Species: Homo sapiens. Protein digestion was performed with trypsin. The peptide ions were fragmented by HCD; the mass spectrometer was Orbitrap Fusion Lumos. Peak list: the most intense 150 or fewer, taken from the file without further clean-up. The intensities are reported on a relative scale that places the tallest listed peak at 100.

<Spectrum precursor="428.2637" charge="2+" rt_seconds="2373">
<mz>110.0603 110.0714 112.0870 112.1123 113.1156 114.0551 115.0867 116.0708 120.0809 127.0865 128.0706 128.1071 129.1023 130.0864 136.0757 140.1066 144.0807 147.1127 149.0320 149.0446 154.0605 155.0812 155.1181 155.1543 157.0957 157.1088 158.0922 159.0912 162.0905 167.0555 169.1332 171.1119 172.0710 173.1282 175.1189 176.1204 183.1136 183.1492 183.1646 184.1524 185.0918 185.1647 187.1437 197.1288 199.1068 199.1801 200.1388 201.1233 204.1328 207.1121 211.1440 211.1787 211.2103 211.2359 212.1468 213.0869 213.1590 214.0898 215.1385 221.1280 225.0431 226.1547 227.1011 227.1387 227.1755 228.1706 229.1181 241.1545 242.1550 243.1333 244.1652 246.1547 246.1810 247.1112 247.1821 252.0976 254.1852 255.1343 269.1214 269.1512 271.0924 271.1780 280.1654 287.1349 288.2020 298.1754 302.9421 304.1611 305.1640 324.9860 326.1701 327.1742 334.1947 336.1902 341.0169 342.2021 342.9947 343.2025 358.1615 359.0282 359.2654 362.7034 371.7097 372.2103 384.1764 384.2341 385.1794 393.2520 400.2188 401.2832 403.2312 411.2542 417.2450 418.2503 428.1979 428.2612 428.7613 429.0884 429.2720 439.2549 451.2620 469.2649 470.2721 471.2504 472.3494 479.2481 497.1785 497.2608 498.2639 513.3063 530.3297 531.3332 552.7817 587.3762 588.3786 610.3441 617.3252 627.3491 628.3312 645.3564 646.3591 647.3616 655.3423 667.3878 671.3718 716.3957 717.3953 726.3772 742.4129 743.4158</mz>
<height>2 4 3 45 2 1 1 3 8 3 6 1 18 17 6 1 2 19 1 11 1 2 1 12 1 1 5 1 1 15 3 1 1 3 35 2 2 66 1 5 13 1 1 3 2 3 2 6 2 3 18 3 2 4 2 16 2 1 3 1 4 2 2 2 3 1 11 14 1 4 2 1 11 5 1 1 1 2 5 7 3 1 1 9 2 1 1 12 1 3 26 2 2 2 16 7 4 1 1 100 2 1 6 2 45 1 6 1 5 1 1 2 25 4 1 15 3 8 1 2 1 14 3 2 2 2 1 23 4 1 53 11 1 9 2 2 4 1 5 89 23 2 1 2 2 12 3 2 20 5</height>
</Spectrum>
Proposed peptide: (+26.02)-LEDLIVK
Match confidence: 0.90
Modifications: an acetaldehyde adduct on the N-terminus; Calculated monoisotopic mass: 854.5113 Da; Precursor error: +1.8 ppm; Explained intensity: 25%; Bond coverage: 6 of 6; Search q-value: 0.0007; Source protein: Acetyl-CoA acetyltransferase, mitochondrial (ACAT1, P24752); Taxon: Homo sapiens; Precursor neutral mass: 854.513 Da; Order not shown by the fragments: none
What each peak is: 112.1123 (a1), 113.1156 (a1 isotope), 129.1023 (y1-H2O), 130.0864 (y1-NH3), 140.1066 (b1), 147.1127 (y1), 228.1706 (y2-H2O), 241.1545 (a2), 242.1550 (a2 isotope), 246.1810 (y2), 247.1821 (y2 isotope), 269.1512 (b2), 342.2021 (internal-DLI), 343.2025 (internal-DLI isotope), 358.1615 (internal-EDL), 359.2654 (y3), 384.1764 (b3), 385.1794 (b3 isotope), 428.2612 (parent++), 428.7613 (parent++ isotope), 469.2649 (a4), 470.2721 (a4 isotope), 472.3494 (y4), 479.2481 (b4-H2O), 497.2608 (b4), 498.2639 (b4 isotope), 587.3762 (y5), 588.3786 (y5 isotope), 610.3441 (b5)